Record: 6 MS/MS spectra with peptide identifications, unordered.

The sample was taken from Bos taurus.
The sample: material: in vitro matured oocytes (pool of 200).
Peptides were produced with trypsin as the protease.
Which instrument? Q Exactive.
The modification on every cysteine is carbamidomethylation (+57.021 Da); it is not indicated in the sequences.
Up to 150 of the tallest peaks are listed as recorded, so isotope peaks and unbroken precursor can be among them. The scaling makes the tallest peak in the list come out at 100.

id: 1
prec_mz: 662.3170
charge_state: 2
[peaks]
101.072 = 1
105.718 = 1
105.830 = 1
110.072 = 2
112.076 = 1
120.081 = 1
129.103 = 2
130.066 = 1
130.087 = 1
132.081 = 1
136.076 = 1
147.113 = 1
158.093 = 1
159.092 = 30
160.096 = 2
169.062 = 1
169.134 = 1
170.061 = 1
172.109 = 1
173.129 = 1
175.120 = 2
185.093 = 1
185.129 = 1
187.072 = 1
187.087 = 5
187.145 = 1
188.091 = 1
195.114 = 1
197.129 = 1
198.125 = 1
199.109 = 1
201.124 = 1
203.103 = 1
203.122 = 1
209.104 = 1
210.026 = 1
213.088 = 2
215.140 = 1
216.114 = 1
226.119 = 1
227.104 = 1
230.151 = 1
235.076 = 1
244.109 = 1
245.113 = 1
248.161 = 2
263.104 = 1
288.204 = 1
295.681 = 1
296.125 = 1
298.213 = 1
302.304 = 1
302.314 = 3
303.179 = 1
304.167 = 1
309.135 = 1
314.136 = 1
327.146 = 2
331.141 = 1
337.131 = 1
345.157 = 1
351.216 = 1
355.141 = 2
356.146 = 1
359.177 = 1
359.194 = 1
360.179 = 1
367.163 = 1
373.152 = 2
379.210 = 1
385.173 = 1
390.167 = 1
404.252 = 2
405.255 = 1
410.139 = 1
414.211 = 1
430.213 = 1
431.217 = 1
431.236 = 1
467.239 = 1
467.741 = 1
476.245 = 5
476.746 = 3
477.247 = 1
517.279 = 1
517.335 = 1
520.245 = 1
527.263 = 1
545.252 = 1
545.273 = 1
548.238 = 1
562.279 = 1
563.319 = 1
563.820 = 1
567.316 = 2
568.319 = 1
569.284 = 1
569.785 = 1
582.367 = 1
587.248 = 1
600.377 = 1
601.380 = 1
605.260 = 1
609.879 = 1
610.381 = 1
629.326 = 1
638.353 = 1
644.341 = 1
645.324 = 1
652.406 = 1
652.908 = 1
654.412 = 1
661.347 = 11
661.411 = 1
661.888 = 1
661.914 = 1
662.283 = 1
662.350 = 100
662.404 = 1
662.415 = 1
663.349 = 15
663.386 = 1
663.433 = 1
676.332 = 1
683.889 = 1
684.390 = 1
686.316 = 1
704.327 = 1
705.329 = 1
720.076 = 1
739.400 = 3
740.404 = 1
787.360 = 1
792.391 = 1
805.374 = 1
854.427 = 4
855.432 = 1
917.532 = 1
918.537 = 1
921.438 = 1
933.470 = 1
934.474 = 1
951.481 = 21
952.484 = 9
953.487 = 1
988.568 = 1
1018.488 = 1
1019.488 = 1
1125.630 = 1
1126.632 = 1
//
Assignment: EGWPDTAYGVTK (99%)
Molecular formula: C60H86N14O20
Cleavages seen: 9 of 11
Annotation: 159.09 [imm. W] | 951.48 [y9] | 952.48 [y9+i] | 476.25 [y9²⁺] | 854.43 [y8] | 739.40 [y7] | 476.75 [y9²⁺+i] | 160.10 [imm. W+i] | 129.10 [y1-H2O] | 404.25 [y4] | 355.14 [b3-H2O] | 248.16 [y2] | 567.32 [y5] | 213.09 [int. PD] | 373.15 [b3] | 638.35 [y6] | 244.11 [int. GW] | 855.43 [y8+i] | 953.49 [y9+2i] | 467.24 [y9-H2O²⁺] | 314.14 [int. PDT] | 147.11 [y1] | 173.13 [int. VT-CO] | 136.08 [imm. Y] | 740.40 [y7+i] | 933.47 [y9-H2O] | 201.12 [int. VT] | 605.26 [int. PDTAYG] | 385.17 [int. PDTA] | 345.16 [a3] | 185.09 [int. PD-CO] | 130.09 [y1-NH3] | 187.07 [b2] | 467.74 [y9-H2O²⁺+i] | 296.13 [int. PDT-H2O] | 169.06 [b2-H2O] | 568.32 [y5+i] | 569.28 [y10²⁺] | 230.15 [y2-H2O] | 934.47 [y9-H2O+i] | 216.11 [int. GW-CO] | 569.79 [y10²⁺+i] | 477.25 [y9²⁺+2i] | 405.26 [y4+i] | 356.15 [b3-H2O+i] | 548.24 [int. PDTAY] | 245.11 [int. GW+i]

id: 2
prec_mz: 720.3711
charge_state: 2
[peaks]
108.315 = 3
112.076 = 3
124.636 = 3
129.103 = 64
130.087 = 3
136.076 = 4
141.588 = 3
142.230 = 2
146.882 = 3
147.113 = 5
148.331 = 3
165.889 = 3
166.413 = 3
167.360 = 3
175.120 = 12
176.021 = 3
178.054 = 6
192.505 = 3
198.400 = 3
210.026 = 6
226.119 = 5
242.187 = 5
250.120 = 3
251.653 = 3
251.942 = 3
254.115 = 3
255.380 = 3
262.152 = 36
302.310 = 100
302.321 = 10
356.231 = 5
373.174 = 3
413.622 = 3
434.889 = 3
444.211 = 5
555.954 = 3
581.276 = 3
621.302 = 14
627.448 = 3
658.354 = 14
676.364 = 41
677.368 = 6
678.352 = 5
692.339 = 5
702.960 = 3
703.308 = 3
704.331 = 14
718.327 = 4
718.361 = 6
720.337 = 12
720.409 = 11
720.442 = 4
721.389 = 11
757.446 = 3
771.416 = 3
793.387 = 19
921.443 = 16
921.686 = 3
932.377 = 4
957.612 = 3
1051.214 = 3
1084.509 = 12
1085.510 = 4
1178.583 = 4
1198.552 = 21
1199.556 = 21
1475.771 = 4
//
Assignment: IKNYQTAPFDSR (98%)
Molecular formula: C64H98N18O20
Cleavages seen: 8 of 11
Annotation: 262.15 [y2] | 1198.55 [y10] | 1199.56 [y10+i] | 793.39 [y7] | 921.44 [y8] | 621.30 [y5] | 1084.51 [y9] | 175.12 [y1] | 242.19 [b2] | 356.23 [b3] | 692.34 [y6] | 136.08 [imm. Y] | 1178.58 [b10] | 1085.51 [y9+i]

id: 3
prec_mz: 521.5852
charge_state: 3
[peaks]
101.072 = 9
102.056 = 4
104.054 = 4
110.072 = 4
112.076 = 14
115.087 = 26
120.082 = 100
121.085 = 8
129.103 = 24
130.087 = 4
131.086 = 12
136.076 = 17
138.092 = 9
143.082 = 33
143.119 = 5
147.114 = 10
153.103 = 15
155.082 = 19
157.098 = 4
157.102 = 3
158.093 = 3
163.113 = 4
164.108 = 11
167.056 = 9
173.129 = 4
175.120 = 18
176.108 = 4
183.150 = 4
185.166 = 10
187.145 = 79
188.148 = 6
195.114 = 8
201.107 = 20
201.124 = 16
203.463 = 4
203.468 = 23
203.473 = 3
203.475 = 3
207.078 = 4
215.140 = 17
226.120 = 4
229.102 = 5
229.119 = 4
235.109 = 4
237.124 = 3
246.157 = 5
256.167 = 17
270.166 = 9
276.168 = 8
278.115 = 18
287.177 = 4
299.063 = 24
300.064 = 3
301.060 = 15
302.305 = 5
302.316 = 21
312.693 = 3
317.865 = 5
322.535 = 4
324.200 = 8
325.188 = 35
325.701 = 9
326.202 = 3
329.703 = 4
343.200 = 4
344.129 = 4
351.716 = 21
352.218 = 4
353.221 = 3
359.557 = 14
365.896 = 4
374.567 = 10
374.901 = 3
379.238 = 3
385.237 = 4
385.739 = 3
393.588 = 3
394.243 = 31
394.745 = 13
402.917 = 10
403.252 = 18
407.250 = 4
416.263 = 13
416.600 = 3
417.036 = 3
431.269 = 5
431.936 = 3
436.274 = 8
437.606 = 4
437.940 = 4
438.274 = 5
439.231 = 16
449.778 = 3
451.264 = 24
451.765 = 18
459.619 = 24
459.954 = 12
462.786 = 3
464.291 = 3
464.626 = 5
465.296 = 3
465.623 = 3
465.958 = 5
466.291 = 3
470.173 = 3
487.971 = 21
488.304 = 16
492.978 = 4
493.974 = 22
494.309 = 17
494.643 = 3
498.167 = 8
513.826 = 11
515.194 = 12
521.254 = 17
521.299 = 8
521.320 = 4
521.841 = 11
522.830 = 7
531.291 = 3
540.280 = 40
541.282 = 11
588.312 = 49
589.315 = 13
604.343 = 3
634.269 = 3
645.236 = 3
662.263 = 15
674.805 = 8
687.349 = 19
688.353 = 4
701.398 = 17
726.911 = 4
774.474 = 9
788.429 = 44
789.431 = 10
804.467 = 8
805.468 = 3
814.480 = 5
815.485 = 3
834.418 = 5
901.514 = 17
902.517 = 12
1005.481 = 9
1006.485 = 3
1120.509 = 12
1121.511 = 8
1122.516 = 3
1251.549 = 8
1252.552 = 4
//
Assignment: TIPMDGNFFTYTR (99%)
Molecular formula: C71H103N17O21S
Cleavages seen: 10 of 12
Annotation: 120.08 [imm. F] | 187.15 [a2] | 540.28 [y4] | 687.35 [y5] | 175.12 [y1] | 215.14 [b2] | 136.08 [imm. Y] | 439.23 [y3] | 662.26 [int. PMDGNF] | 515.19 [int. PMDGN] | 1120.51 [y9] | 541.28 [y4+i] | 1005.48 [y8] | 1121.51 [y9+i] | 121.09 [imm. F+i] | 674.81 [y11²⁺] | 1251.55 [y10] | 276.17 [y2] | 188.15 [a2+i] | 834.42 [y6] | 344.13 [int. PMD] | 688.35 [y5+i] | 104.05 [imm. M] | 1252.55 [y10+i] | 1122.52 [y9+2i] | 158.09 [y1-NH3] | 1006.49 [y8+i]

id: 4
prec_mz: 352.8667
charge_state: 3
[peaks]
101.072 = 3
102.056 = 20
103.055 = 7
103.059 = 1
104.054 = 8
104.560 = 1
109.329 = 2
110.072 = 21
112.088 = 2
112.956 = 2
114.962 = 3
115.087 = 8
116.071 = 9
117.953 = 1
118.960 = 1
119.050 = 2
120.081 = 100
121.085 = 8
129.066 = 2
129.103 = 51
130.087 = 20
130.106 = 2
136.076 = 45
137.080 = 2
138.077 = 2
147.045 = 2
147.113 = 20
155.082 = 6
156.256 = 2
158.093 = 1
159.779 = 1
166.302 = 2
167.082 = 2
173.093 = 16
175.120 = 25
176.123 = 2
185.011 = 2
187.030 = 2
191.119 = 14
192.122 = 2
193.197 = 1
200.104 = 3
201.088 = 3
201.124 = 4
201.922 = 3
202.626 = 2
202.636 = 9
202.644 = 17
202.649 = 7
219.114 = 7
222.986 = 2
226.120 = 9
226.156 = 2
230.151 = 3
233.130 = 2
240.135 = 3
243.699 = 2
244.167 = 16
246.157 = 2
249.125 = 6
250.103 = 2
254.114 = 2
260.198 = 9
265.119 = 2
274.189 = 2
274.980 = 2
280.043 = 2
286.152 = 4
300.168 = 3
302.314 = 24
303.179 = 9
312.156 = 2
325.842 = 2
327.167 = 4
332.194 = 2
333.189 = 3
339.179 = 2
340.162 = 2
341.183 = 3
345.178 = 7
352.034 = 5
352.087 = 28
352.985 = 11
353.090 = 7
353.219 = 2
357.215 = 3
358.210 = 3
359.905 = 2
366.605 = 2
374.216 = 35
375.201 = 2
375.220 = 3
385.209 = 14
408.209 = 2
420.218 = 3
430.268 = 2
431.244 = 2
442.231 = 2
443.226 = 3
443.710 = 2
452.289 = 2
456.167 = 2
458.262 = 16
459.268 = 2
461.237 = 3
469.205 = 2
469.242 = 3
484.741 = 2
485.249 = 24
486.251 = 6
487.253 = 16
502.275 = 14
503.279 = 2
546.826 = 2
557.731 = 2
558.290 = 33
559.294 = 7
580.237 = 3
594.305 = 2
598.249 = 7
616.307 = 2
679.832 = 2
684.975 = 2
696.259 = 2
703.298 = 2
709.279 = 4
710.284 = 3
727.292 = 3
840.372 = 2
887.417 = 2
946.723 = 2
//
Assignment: TKDLPQAQR (99%)
Molecular formula: C44H77N15O15
Cleavages seen: 7 of 8
Annotation: 374.22 [y3] | 175.12 [y1] | 485.25 [y4-NH3] | 458.26 [b4] | 173.09 [b3²⁺] | 502.28 [y4] | 303.18 [y2] | 345.18 [b3] | 486.25 [y4-NH3+i] | 327.17 [b3-H2O] | 286.15 [y2-NH3] | 101.07 [imm. Q] | 230.15 [b2] | 375.22 [y3+i] | 333.19 [b6-H2O²⁺] | 357.22 [int. KDL] | 300.17 [y5²⁺] | 503.28 [y4+i] | 459.27 [b4+i] | 112.09 [imm. R-NH3] | 430.27 [a4] | 176.12 [y1+i] | 158.09 [y1-NH3]

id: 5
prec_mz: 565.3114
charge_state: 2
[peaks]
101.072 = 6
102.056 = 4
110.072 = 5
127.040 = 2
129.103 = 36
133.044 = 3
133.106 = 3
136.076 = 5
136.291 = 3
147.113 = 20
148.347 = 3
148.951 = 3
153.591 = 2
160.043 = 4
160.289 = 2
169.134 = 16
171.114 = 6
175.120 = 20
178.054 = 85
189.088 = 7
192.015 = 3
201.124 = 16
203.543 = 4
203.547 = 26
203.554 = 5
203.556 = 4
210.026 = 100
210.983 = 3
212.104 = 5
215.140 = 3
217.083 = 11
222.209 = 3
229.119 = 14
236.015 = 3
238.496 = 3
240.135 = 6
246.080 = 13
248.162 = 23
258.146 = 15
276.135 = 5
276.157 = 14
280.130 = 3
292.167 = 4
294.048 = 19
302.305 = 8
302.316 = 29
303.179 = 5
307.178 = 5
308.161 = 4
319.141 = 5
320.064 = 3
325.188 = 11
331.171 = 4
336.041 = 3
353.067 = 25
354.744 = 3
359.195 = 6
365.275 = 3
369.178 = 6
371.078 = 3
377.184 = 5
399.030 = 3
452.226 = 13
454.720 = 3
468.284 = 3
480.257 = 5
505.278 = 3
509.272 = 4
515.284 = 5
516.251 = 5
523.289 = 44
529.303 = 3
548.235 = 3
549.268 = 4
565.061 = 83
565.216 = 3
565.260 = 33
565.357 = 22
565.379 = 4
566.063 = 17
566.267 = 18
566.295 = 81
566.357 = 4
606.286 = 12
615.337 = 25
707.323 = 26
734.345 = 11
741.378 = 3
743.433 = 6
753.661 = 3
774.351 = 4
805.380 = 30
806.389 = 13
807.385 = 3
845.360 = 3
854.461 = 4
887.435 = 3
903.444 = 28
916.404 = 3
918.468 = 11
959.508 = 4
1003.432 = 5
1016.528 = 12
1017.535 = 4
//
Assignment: IGSEKPLEEK (90%)
Molecular formula: C49H84N12O18
Cleavages seen: 7 of 9
Annotation: 129.10 [y1-H2O] | 615.34 [y5] | 147.11 [y1] | 258.15 [b3] | 276.16 [y2] | 1016.53 [y9] | 240.14 [b3-H2O] | 369.18 [b4-H2O] | 743.43 [y6] | 171.11 [b2] | 480.26 [y8²⁺] | 515.28 [b5] | 1017.54 [y9+i] | 854.46 [b8] | 102.06 [imm. E] | 959.51 [y8]

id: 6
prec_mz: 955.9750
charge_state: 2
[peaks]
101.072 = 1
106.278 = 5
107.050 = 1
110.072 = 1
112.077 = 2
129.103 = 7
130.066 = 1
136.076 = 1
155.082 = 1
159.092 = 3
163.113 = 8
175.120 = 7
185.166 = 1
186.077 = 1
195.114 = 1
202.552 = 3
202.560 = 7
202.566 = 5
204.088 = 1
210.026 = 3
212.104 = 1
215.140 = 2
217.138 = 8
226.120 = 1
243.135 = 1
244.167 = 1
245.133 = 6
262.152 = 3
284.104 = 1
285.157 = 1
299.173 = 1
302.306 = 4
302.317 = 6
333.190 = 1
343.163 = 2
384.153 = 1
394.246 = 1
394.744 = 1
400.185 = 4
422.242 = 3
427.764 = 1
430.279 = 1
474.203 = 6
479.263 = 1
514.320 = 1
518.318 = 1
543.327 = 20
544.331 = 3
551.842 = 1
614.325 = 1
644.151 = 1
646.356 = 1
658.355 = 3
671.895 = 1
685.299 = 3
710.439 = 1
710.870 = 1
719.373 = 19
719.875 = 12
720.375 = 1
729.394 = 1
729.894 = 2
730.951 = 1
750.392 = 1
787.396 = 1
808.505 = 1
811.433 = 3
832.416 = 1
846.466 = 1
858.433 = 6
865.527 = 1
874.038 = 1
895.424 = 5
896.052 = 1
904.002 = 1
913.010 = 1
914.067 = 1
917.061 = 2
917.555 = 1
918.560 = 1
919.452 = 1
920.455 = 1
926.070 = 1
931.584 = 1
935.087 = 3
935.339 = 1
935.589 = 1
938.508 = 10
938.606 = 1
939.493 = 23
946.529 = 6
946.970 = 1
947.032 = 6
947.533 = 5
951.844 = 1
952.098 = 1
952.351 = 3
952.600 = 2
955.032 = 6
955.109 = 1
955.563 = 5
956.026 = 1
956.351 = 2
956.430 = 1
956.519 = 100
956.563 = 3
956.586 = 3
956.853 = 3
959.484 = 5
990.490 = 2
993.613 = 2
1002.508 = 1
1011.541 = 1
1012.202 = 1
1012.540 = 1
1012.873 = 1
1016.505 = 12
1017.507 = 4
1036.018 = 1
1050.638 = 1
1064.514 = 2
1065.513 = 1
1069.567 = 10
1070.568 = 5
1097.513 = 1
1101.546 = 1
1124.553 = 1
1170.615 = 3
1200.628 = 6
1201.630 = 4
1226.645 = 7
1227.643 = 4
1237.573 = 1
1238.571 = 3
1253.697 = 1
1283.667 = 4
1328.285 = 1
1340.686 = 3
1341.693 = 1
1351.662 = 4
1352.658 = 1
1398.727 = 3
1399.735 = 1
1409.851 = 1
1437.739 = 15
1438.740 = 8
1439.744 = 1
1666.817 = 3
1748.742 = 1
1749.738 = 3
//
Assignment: MLGGDPGGPLGTAEDPLASR (99%)
Molecular formula: C80H131N23O29S
Cleavages seen: 14 of 19
Annotation: 543.33 [y5] | 719.37 [y15²⁺] | 1437.74 [y15] | 719.88 [y15²⁺+i] | 1016.51 [y10] | 1438.74 [y15+i] | 217.14 [a2] | 1226.65 [y12] | 175.12 [y1] | 245.13 [b2] | 474.20 [b5] | 858.43 [y8] | 959.48 [y9] | 1227.64 [y12+i] | 1283.67 [y13] | 1017.51 [y10+i] | 1340.69 [y14] | 262.15 [y2] | 544.33 [y5+i] | 685.30 [b8] | 422.24 [int. PGGPL] | 1666.82 [y18] | 658.36 [y6] | 343.16 [int. LGGD] | 787.40 [y7] | 1341.69 [y14+i] | 946.97 [precursor-H2O²⁺] | 212.10 [int. PGG] | 1439.74 [y15+2i] | 333.19 [y3] | 720.38 [y15²⁺+2i] | 155.08 [int. PG] | 1124.55 [b13] | 479.26 [int. PGGPLG]